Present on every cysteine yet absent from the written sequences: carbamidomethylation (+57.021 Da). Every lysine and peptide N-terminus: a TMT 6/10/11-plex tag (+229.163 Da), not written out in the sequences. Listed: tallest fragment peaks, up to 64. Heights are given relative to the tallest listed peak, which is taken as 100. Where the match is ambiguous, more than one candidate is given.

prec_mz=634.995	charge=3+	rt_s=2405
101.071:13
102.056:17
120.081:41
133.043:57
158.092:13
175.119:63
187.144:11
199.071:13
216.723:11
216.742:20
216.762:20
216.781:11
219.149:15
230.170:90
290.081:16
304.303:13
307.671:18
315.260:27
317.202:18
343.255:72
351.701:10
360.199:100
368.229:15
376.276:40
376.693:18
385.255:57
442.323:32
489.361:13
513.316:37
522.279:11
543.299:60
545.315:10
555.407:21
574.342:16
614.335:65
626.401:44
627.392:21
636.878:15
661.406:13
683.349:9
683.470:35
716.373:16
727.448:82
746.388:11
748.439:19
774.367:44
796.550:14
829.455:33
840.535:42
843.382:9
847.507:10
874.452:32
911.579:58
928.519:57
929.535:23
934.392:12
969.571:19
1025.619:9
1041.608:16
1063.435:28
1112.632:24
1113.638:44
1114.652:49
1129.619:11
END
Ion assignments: y1 175.119; y3 385.255; y4 513.316; y5 626.401; y6 727.448; y7 840.535; y8 969.571; y9 1129.619; b1 317.202; b3 543.299; b4 614.335; b5 774.367; b6 934.392; b7 1063.435; y1-NH3 158.092; y3-NH3 368.229; Imm-Q 101.071; Imm-E 102.056; Imm-C(cam) 133.043; whole tag 230.170
Top candidate: SPEACCELTLQPLR (0.99)
Mods: only the fixed ones; Chemical formula: C77[13C]4H136N21[15N]O26S2; Calculated mass: 1901.9542 Da; Bond coverage: 11 of 13; Protein's organism: Rattus norvegicus; Observed mass: 1901.963 Da; Residues whose order the peaks leave open: P2-E3, P12-L13
Probably co-isolated: IVLQIDNAR, charge 2, m/z 635.89; its peaks: y3 360.199; b2 442.323; b3 555.407; b4 683.470; y6 716.373; b5 796.550; y7 829.455; b6 911.579; y8 928.519; b7 1025.619

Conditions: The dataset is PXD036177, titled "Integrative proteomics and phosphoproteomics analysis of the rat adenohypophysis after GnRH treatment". In terms of species, the sample is from Rattus norvegicus. Recorded for this sample: material: adenohypophysis; multiplexed conditions: negative control and GnRH (gonadorelin) treated. The protein sample was treated with trypsin for digestion. How were the spectra acquired? On Q Exactive HF, using HCD.